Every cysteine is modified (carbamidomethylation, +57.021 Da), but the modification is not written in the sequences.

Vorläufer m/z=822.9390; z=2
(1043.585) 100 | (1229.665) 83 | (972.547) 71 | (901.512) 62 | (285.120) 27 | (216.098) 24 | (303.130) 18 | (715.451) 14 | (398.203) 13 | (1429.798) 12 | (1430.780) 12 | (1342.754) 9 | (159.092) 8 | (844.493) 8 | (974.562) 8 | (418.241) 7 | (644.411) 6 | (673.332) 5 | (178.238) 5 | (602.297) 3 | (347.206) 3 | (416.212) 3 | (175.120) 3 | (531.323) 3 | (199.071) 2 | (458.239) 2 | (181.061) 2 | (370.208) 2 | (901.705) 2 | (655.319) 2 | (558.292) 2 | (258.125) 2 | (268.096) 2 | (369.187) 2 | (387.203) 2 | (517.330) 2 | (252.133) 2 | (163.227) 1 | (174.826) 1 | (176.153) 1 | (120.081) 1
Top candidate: SQSLWAAGEALLAATR [firm, 99%]
Mods: none
Chemical formula: C72H117N21O23
Calculated mass: 1643.8631 Da
Bond coverage: 13 of 15
Observed mass: 1643.863 Da
Residues the ladder does not order: S1-Q2, A14-T15
Peak annotations:
y1 175.12
y3 347.21
y4 418.24
y5 531.32
y6 644.41
y7 715.45
y8 844.49
y9 901.51
y10 972.55
y11 1043.59
y12 1229.67
y13 1342.75
y14 1429.80
b2 216.10
b3 303.13
b4 416.21
b5 602.30
b6 673.33
b2-NH3 199.07
b3-H2O 285.12
b4-H2O 398.20
b6-H2O 655.32
internal WA 258.13
internal SLW 387.20
internal SLWA 458.24
Imm-W 159.09

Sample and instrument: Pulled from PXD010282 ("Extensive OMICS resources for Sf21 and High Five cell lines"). Organisms in this study: Spodoptera frugiperda and Trichoplusia ni. The sample: strain: High Five; material: cells; extract: tryptic peptides, high pH reversed-phase prefractionated; method: MaxQuant Andromeda peak list, HCD FTMS. The digesting enzyme was trypsin. Note that fragments of known charge are reported as if singly charged.